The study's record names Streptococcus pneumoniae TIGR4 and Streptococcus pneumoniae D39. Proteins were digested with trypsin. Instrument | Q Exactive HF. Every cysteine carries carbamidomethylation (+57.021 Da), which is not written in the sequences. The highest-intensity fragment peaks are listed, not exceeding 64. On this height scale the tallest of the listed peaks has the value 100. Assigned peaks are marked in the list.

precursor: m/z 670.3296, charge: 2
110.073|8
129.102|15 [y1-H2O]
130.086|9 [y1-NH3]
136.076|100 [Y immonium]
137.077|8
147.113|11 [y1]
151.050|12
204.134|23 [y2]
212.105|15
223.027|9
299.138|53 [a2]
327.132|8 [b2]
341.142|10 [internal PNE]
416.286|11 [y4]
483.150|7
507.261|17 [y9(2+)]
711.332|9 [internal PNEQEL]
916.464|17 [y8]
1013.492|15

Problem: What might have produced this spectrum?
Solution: {"YYPNEQELVGK": "99%"}